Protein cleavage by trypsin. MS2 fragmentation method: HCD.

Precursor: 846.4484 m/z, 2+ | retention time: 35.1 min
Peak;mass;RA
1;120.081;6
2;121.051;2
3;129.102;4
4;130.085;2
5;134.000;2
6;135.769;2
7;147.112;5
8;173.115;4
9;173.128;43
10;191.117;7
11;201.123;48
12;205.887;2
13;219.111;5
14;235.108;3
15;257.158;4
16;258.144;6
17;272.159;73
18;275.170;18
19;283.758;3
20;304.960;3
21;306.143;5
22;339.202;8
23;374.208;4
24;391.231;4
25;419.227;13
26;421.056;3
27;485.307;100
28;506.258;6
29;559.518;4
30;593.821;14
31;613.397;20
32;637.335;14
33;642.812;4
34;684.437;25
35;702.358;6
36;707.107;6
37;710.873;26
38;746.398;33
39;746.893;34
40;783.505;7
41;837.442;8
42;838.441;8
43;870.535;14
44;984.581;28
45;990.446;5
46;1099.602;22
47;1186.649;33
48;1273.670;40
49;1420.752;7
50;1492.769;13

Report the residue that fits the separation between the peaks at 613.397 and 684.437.
A residue mass of 71.037, that of alanine (A), matches the observed gap of 71.040.

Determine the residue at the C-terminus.
It is lysine (K).

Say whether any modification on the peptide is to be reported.
Yes. To be listed: deamidation on N7.

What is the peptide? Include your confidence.
SIAFSSN(deam)NSVAKPIQK
Chance of being right: 95%
Lower-ranked matches: -

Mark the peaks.
120.081 (imm(F)); 129.102 (y1-H2O); 130.085 (y1-NH3); 147.112 (y1); 173.128 (a2); 191.117 (int(AF-CO)); 201.123 (b2); 219.111 (int(AF)); 235.108 (int(FS)); 257.158 (y2-H2O); 258.144 (y2-NH3); 272.159 (b3); 275.170 (y2); 306.143 (int(AFS)); 339.202 (int(PIQ)); 391.231 (a4); 419.227 (b4); 485.307 (y4); 506.258 (b5); 593.821 (y11++); 613.397 (y5); 637.335 (y12++); 684.437 (y6); 702.358 (y13-NH3++); 710.873 (y13++); 746.398 (y14++); 746.893 (y14++ 13C); 783.505 (y7); 837.442 (p-H2O++); 870.535 (y8); 984.581 (y9); 990.446 (b10-H2O); 1099.602 (y10); 1186.649 (y11); 1273.670 (y12)

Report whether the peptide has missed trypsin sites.
None.

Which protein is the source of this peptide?
Arginine/serine-rich protein 1 (RSRP1, Q9BUV0), residues 246 to 261.

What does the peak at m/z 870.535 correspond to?
At m/z 870.535: y8, corresponding to the last 8 residues (SVAKPIQK), charge 1+.